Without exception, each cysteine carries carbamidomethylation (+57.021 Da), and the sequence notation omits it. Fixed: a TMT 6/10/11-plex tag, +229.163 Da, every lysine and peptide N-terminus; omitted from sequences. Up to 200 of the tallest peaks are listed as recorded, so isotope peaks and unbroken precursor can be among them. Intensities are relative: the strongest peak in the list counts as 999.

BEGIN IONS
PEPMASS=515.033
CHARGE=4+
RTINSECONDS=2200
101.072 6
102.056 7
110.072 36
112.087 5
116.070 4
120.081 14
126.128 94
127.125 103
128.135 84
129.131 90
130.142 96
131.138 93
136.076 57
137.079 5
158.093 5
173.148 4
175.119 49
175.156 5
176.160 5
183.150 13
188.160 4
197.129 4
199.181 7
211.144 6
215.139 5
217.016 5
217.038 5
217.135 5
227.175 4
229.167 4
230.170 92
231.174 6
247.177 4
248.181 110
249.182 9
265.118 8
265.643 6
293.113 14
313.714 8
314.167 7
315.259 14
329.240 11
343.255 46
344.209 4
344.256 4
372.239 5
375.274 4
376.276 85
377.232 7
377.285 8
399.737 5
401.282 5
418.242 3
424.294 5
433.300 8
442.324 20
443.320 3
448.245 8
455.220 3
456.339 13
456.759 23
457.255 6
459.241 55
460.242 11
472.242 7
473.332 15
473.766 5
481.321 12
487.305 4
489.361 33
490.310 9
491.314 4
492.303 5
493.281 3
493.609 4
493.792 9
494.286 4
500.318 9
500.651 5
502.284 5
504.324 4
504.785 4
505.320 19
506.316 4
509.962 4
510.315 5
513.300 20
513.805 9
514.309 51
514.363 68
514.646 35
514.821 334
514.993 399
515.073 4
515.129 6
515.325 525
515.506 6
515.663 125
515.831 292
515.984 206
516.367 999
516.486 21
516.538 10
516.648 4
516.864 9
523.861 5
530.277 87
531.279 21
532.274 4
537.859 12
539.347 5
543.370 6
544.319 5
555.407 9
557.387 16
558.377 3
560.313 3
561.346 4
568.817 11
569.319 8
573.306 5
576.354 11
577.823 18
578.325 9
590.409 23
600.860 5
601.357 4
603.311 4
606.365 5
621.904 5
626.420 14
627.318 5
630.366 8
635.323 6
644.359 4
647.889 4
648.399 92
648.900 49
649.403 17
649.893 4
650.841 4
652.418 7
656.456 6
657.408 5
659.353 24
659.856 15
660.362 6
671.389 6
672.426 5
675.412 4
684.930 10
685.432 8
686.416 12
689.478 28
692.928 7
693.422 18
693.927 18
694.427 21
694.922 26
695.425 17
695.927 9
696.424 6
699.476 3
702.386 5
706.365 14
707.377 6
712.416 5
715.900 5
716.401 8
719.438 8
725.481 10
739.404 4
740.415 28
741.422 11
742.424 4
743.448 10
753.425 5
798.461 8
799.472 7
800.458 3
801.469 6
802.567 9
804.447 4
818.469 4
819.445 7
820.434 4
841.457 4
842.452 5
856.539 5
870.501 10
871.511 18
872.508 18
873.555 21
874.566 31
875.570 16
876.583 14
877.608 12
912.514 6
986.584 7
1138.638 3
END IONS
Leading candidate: NDAPLYEINGDHLK, 99%
Formula: C86[13C]8H147N21[15N]2O28 | Theoretical neutral mass: 2056.0995 Da | Bond coverage: 12 of 13 | Measured neutral mass: 2056.103 Da
Fragment matches: 102.056: Imm-E, 110.072: Imm-H, 126.128: tag reporter, 127.125: tag reporter, 128.135: tag reporter, 129.131: tag reporter, 130.142: tag reporter, 131.138: tag reporter, 136.076: Imm-Y, 137.079: Imm-Y 13C, 230.170: tag ion, 231.174: tag ion 13C, 313.714: y3++, 344.209: b1, 376.276: y1, 399.737: y5++, 448.245: y6-NH3++, 456.759: y6++, 459.241: b2, 460.242: b2 13C, 489.361: y2, 502.284: a3, 504.785: y7-NH3++, 513.300: y7++, 513.805: y7++ 13C, 530.277: b3, 531.279: b3 13C, 568.817: y8-H2O++, 569.319: y8-H2O++ 13C, 577.823: y8++, 578.325: y8++ 13C, 626.420: y3, 650.841: y9-NH3++, 659.353: y9++, 659.856: y9++ 13C, 660.362: y9++ 13C2, 712.416: a5, 715.900: y10++, 716.401: y10++ 13C, 740.415: b5, 741.422: b5 13C, 742.424: b5 13C2, 798.461: y5, 799.472: y5 13C, 912.514: y6

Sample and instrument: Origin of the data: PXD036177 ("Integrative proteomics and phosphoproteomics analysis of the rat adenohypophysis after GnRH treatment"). The sample was sourced from Rattus norvegicus. Experimental condition: material: adenohypophysis; multiplexed conditions: negative control and GnRH (gonadorelin) treated. Proteins were digested with trypsin. Instrument: Q Exactive HF (fragmentation by HCD).